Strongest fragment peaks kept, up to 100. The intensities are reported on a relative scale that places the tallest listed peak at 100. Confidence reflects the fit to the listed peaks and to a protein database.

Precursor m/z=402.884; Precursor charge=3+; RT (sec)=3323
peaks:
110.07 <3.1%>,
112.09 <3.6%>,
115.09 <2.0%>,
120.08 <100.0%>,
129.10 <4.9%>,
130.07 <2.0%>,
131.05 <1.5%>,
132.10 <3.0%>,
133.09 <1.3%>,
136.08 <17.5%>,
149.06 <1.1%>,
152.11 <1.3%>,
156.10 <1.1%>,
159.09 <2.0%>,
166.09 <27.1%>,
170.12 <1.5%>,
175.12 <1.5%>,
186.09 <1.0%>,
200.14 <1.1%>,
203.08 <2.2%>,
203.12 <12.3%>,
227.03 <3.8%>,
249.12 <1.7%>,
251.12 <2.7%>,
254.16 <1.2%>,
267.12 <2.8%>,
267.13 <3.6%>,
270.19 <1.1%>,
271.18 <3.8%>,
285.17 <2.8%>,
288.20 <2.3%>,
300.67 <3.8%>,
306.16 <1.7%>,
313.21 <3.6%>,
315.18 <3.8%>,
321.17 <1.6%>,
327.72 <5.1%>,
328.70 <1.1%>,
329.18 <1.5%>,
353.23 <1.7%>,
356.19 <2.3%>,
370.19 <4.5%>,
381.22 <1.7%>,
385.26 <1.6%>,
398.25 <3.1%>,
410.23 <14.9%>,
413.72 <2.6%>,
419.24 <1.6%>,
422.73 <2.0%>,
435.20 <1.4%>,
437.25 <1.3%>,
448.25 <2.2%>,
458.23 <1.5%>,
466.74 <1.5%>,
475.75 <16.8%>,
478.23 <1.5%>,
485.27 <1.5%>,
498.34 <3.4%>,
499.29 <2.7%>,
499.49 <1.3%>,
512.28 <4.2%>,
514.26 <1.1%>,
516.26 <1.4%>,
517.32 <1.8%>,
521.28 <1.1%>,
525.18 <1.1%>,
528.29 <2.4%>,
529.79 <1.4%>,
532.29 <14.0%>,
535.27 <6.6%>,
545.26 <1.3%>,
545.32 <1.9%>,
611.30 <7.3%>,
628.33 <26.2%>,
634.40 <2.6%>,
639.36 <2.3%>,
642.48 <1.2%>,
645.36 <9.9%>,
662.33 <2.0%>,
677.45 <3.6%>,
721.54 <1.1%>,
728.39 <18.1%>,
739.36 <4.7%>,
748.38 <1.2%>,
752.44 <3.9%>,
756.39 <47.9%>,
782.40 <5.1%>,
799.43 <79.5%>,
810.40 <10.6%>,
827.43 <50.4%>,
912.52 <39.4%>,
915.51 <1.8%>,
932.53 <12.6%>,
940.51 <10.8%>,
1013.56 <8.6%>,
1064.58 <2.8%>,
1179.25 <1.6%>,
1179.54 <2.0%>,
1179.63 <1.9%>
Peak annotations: y1 +F = 166.09, y2 +T = 267.13, b2 +RR = 313.21, b3 +W = 499.29, b4 +E = 628.33, b5 +Q = 756.39, b6 +A = 827.43, b7 +L = 940.51, b8(2+) +T = 521.28, y2-18 = 249.12, b4-17 = 611.30, b4-17(2+) = 306.16, b5-17 = 739.36, b5-17(2+) = 370.19, b6-17 = 810.40, b8-18(2+) = 512.28, a5 = 728.39, a6 = 799.43, a7 = 912.52, Imm-R-17 = 112.09, Imm-F = 120.08, Imm-W = 159.09
ID: RRWEQALTF [confident, 99%]
PTMs: none | Intensity explained: 64% | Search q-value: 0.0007 | Neutral mass: 1205.630 Da | Order taken from the database: none

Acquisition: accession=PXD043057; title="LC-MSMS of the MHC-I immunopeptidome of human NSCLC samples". Sample from Homo sapiens. The sample: material: lung tumor tissue; clinical group: non-small cell lung carcinoma; extract: MHC class I immunoprecipitation (W6/32), eluted peptides. Take into account that no protease digestion was applied to these peptides. For these measurements the instrument was orbitrap.